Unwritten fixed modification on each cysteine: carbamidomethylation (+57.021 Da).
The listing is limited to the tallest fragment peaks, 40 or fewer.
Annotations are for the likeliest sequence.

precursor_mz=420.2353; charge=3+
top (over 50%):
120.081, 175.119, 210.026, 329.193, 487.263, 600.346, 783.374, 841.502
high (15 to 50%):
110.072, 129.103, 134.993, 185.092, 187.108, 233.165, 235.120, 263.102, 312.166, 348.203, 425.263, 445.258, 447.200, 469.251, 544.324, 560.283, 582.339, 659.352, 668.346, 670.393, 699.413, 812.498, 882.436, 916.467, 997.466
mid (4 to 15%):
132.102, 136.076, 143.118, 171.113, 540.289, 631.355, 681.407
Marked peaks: y1 175.119 | y3 329.193 | y5 487.263 | y6 600.346 | y7 699.413 | y8 812.498 | b4 447.200 | b5 560.283 | b6 659.352 | y3-NH3 312.166 | y5-H2O 469.251 | y6-H2O 582.339 | y7-H2O 681.407 | a2 185.092 | a6 631.355 | int IG-CO 143.118 | int IG 171.113 | int PH 235.120 | int PHI 348.203 | int PPHI 445.258 | int PPHIV 544.324 | Imm-H 110.072
Potential peptides: {"DPPHIVIGTPGR": 0.99}
Theoretical neutral mass: 1257.6830 Da | Mass error: +0.9 ppm | Bond coverage: 6 of 11 | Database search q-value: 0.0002

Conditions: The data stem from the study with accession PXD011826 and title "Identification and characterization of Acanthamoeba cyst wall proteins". Sample origin: Acanthamoeba castellanii str. Neff. Cysts bead-beaten, cyst walls purified on Percoll gradient and membrane filtration, reduced, alkylated, trypsin or chymotrypsin digestion; C18 nanoUPLC, 2-40% ACN gradient 40 or 90 min, Q Exactive or Q Exactive HF, data-dependent. The sample: strain: Neff; material: purified mature cyst walls. Digestion protease: trypsin.